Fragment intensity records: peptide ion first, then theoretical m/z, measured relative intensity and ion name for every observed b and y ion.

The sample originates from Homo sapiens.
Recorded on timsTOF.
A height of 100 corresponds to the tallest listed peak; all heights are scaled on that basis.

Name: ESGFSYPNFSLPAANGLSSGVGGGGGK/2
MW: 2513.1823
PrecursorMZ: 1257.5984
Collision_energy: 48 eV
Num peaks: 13
421.172 25 b4
432.220 91 y6
508.204 36 b5
588.310 69 y8
671.267 39 b6
675.342 82 y9
762.374 38 y10
768.320 100 b7
875.458 30 y11
882.363 70 b8
932.480 57 y12
1029.431 36 b9
1229.547 36 b11

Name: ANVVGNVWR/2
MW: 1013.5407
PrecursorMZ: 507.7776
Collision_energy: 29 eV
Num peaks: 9
285.156 17 b3
361.198 9 y2
441.246 9 b5
460.267 7 y3
574.310 6 y4
631.331 100 y5
730.399 79 y6
829.468 17 y7
840.436 10 b8

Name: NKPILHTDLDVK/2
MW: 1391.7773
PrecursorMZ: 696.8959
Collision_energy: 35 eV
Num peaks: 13
246.181 29 y2
340.198 34 b3
361.208 75 y3
474.292 47 y4
566.366 45 b5
589.319 52 y5
690.367 85 y6
804.473 45 b7
827.426 69 y7
940.510 35 y8
1147.611 27 b10
1150.647 100 y10
1246.679 38 b11

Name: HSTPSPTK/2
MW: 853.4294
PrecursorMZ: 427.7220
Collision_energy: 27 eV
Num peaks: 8
248.160 33 y2
326.146 53 b3
345.213 46 y3
432.245 40 y4
607.283 100 b6
630.346 34 y6
708.331 26 b7
717.378 52 y7

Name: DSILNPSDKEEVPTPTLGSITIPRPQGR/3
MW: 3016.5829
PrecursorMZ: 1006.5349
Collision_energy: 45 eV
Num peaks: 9
429.234 83 b4
640.330 72 b6
746.933 77 y14 2+
842.389 72 b8
845.984 41 y16 2+
895.518 49 y17 2+
1024.560 69 y19 2+
1189.637 64 y22 2+
1238.164 100 y23 2+

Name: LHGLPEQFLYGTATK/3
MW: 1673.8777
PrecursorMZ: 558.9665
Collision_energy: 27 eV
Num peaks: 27
248.160 7 y2
251.150 13 b2
308.172 9 b3
319.198 16 y3
320.669 18 y6 2+
324.179 13 b6 2+
377.211 11 y7 2+
388.208 10 b7 2+
420.245 9 y4
421.256 27 b4
450.745 15 y8 2+
461.743 23 b8 2+
477.267 31 y5
518.285 14 b9 2+
518.309 8 b5
599.816 14 b10 2+
627.822 17 y11 2+
628.327 9 b11 2+
640.330 100 y6
647.351 32 b6
684.364 7 y12 2+
753.414 44 y7
775.410 62 b7
900.483 42 y8
922.478 47 b8
1028.541 4 y9
1035.562 7 b9

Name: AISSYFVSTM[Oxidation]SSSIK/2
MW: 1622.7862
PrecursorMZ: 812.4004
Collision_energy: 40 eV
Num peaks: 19
272.160 35 b3
347.229 16 y3
359.193 24 b4
434.261 23 y4
521.293 16 y5
522.256 52 b5
668.328 23 y6
669.324 17 b6
768.393 29 b7
769.376 13 y7
856.408 100 y8
955.477 29 y9
956.472 28 b9
1102.545 11 y10
1103.508 32 b10
1265.608 9 y11
1277.572 11 b12
1352.640 15 y12
1439.672 17 y13

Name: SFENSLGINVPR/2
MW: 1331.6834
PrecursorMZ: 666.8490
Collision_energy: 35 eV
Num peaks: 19
235.108 10 b2
272.172 31 y2
364.150 20 b3
371.240 6 y3
478.193 9 b4
485.283 69 y4
565.225 28 b5
598.367 26 y5
655.389 100 y6
678.309 18 b6
735.331 9 b7
768.473 50 y7
848.415 5 b8
855.505 28 y8
962.458 6 b9
969.548 19 y9
1061.526 15 b10
1098.590 23 y10
1245.659 10 y11

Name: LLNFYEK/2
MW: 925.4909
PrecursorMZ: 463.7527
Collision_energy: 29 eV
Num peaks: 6
276.155 100 y2
341.218 40 b3
439.219 73 y3
586.287 39 y4
700.330 46 y5
813.414 65 y6

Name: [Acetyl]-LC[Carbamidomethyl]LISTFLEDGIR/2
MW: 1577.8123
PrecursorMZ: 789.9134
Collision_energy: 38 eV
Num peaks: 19
316.133 61 b2
345.224 6 y3
429.217 100 b3
460.251 18 y4
542.301 30 b4
589.294 26 y5
629.333 14 b5
702.378 41 y6
730.380 10 b6
849.446 31 y7
877.449 5 b7
950.494 60 y8
990.533 6 b8
1037.526 90 y9
1119.575 7 b9
1150.610 60 y10
1263.694 19 y11
1291.624 4 b11
1423.725 8 y12

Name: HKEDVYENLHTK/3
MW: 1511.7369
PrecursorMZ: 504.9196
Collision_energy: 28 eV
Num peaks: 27
248.160 36 y2
255.619 54 b4 2+
266.161 24 b2
306.677 46 y5 2+
371.198 37 y6 2+
385.219 36 y3
386.685 75 b6 2+
395.204 74 b3
452.730 36 y7 2+
498.303 26 y4
502.264 55 y8 2+
508.228 46 b8 2+
510.231 69 b4
564.770 43 b9 2+
609.299 38 b5
612.346 100 y5
624.299 61 y10 2+
633.299 19 b10 2+
683.823 46 b11 2+
688.346 64 y11 2+
741.389 95 y6
772.362 17 b6
901.405 24 b7
904.452 36 y7
1003.521 11 y8
1015.448 14 b8
1128.532 11 b9

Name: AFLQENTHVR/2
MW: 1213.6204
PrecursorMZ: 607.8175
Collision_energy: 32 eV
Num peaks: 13
219.113 49 b2
274.187 44 y2
332.197 45 b3
411.246 27 y3
460.255 61 b4
512.294 97 y4
589.298 47 b5
626.337 49 y5
755.379 100 y6
883.438 66 y7
941.448 64 b8
996.522 31 y8
1040.516 44 b9

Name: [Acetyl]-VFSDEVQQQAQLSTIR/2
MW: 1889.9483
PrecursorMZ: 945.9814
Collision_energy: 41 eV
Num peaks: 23
288.203 64 y2
289.155 50 b2
389.251 26 y3
476.283 33 y4
491.214 35 b4
589.367 68 y5
620.256 100 b5
717.425 44 y6
719.325 67 b6
788.462 30 y7
847.383 44 b7
916.521 63 y8
975.442 56 b8
1044.580 27 y9
1103.500 33 b9
1172.638 48 y10
1174.537 45 b10
1271.707 38 y11
1302.596 55 b11
1415.680 41 b12
1502.712 33 b13
1515.776 21 y13
1602.808 19 y14